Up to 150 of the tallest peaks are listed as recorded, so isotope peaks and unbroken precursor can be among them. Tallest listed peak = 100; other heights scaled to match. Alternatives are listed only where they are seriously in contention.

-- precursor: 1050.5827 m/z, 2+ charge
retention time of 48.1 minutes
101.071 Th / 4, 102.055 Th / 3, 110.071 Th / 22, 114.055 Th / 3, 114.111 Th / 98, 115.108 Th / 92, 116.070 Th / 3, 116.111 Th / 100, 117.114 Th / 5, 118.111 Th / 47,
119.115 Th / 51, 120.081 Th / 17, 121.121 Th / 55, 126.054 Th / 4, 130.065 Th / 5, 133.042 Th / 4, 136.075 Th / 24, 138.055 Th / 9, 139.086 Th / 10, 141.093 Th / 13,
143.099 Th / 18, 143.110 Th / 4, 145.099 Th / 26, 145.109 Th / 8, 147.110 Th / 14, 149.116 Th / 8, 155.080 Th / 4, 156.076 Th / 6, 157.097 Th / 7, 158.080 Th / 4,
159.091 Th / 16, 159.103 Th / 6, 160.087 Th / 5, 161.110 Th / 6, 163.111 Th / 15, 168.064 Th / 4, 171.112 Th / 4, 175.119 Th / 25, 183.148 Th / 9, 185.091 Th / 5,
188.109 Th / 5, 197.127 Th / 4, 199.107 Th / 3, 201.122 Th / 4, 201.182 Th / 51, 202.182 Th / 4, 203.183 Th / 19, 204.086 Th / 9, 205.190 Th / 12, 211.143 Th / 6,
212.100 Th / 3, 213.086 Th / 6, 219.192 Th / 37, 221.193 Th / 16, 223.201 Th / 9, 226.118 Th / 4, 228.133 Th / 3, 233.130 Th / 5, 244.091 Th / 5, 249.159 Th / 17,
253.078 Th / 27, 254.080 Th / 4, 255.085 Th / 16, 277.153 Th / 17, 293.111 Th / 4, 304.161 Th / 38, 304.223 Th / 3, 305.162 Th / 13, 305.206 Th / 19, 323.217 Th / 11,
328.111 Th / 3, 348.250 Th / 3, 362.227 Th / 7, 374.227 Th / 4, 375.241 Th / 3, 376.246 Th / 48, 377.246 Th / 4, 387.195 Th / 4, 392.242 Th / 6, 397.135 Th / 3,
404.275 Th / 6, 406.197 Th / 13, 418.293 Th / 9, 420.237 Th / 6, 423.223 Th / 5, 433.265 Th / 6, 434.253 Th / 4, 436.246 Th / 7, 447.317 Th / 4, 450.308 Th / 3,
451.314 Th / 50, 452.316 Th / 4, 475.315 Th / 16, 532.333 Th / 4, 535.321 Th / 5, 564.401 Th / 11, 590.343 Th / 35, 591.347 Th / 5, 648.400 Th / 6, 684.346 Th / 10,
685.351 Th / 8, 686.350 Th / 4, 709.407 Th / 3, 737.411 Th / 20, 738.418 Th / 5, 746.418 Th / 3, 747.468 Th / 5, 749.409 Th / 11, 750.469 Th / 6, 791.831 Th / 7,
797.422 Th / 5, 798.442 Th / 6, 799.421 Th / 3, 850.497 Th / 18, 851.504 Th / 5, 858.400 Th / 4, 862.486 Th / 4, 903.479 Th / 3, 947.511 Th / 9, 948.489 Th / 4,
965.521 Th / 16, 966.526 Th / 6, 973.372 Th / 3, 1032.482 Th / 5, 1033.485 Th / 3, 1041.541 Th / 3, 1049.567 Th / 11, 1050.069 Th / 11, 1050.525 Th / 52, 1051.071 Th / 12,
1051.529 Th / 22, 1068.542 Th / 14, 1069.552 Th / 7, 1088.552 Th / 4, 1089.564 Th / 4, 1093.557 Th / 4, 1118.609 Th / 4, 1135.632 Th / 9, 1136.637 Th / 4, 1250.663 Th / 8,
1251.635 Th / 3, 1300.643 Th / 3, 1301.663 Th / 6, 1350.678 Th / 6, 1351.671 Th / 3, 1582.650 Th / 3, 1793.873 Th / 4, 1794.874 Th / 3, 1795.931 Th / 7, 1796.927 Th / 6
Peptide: (itraq8)-AVDFIN(deam)QQEWIK(itraq8) (prob. 0.99)
Mass error: -0.2 ppm | Measured neutral mass: 2099.151 Da
Annotated peaks: Q immonium (101.071); E immonium (102.055); reporter ion (114.111); reporter ion (115.108); reporter ion (116.111); reporter ion (117.114); reporter ion (118.111); reporter ion (119.115); reporter ion (121.121); W immonium (159.091); a1 (348.250); b1 (376.246); b1 iso1 (377.246); a2 (447.317); y1 (451.314); y1 iso1 (452.316); b2 (475.315); y2 (564.401); b3 (590.343); b3 iso1 (591.347); b4 (737.411); b4 iso1 (738.418); y3 (750.469); b5 (850.497); b5 iso1 (851.504); y4-NH3 (862.486); b6-H2O (947.511); b6-NH3 (948.489); b6 (965.521); b6 iso1 (966.526); y6-NH3 (1118.609); y6 (1135.632); y6 iso1 (1136.637); y7 (1250.663); b9 (1350.678); b9 iso1 (1351.671)

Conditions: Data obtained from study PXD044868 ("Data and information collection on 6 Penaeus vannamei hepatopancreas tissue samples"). This sample is of Penaeus vannamei origin. Protease used: trypsin. For these measurements the instrument was Q Exactive HF.